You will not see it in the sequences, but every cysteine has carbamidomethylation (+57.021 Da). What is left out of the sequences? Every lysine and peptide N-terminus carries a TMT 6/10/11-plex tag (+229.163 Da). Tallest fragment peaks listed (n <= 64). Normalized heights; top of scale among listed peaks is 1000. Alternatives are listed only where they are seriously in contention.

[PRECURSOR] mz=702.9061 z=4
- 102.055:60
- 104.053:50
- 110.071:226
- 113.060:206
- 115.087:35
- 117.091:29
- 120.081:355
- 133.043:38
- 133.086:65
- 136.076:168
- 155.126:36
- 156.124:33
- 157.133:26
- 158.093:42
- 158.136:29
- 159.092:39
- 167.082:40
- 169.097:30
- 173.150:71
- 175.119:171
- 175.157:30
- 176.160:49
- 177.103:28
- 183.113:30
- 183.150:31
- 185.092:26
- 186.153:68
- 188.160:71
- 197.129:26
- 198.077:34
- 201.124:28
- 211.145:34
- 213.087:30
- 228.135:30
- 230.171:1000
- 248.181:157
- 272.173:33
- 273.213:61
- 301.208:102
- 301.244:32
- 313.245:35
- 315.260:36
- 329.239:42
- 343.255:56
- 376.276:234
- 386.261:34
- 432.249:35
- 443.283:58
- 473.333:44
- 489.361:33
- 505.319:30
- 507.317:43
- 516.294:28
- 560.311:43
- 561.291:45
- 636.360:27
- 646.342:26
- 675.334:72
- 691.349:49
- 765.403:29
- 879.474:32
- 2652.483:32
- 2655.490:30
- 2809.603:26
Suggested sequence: AMENIGELKKEIEEMK (prob. 90%)
Formula: C112[13C]16H218N24[15N]4O36S2 | Calculated mass: 2807.5948 Da | Intensity explained: 37% | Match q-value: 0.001 | Source protein: Probable ATP-dependent RNA helicase DDX46 (DDX46, Q7L014) | Protein positions: 178-193 | Precursor neutral mass: 2807.595 Da
Peak labels: 230.171 (tag ion), 376.276 (y1), 301.208 (b1), 675.334 (b4), 273.213 (a1), 102.055 (imm. E), 104.053 (imm. M), 561.291 (b3), 507.317 (y2), 432.249 (b2), 765.403 (y4), 636.360 (y3)

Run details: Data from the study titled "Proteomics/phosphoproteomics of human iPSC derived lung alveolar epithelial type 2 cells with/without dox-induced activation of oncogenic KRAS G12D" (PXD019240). Species of origin: Homo sapiens. Conditions of this sample: strain: iPSC line with NKX2-1 GFP and SFTPC tdTomato reporters; material: iPSC-derived alveolar epithelial type 2 cells; genotype: doxycycline-inducible KRAS G12D in AAVS1; extract: whole proteome; tmt mix: doxycycline vs vehicle. The protein sample was treated with trypsin for digestion. Spectra were acquired on Q Exactive HF-X. These are deconvoluted peaks, so an ion of higher charge, the precursor included, can appear at its 1+ m/z.